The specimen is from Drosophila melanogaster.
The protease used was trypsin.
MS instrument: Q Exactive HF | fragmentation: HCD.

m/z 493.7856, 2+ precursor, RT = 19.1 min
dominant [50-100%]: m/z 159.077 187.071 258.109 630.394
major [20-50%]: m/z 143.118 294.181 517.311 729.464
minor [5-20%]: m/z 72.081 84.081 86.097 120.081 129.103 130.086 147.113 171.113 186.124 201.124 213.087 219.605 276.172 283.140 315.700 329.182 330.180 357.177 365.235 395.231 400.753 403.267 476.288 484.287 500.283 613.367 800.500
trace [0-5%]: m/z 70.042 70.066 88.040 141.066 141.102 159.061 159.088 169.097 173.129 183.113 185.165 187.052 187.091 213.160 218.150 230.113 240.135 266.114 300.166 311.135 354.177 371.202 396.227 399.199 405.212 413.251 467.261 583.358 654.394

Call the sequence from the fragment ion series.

In neutral form, the 2+ precursor at m/z 493.7856 has a mass of 985.557 Da.

For the y series, read from the C-terminus and start from water plus a proton (19.018):
y1 147.113: +128.095 = K
y2 218.150: +71.037 = A
y3 403.267: +185.117 = K(+57.02)
y4 517.311: +114.044 = N
y5 630.394: +113.083 = L/I
y6 729.464: +99.070 = V
y7 800.500: +71.036 = A
MH+ minus the last y ion: 186.06 = a gap that may be W, or A + D, or E + G (this step gives no order)

We read the b series from the N-terminus, starting from a proton (1.007):
b 187.071: +186.064 = a gap that may be W, or A + D, or E + G (this step gives no order)
b 258.109: +71.038 = A
b 357.177: +99.068 = V

Result: {186.064}AVLNK(cam)AK, incomplete where a mass is shown. Read L as L or I.

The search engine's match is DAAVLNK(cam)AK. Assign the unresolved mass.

186.064 Da is DA, whose residues add up to 186.064.
The peptide's calculated mass is 985.556 Da.

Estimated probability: 0.90
Labelled peaks: imm V = 72.081, imm K-NH3 = 84.081, imm L/I = 86.097, a1 = 88.040, y1-H2O = 129.103, y1-NH3 = 130.086, internal AV-CO = 143.118, y1 = 147.113, a2 = 159.077, internal AV = 171.113, internal VL-CO = 185.165, b2 = 187.071, y2-NH3 = 201.124, internal VL = 213.160, y2 = 218.150, a3 = 230.113, b3 = 258.109, internal NK(cam) = 300.166, y5^2 = 315.700, a4 = 329.182, b4 = 357.177, y6^2 = 365.235, internal NK(cam)A = 371.202, y7^2 = 400.753, y3 = 403.267, internal LNK(cam) = 413.251, internal LNK(cam)A = 484.287, y4-NH3 = 500.283, y4 = 517.311, y5-NH3 = 613.367, y5 = 630.394, y6 = 729.464, y7 = 800.500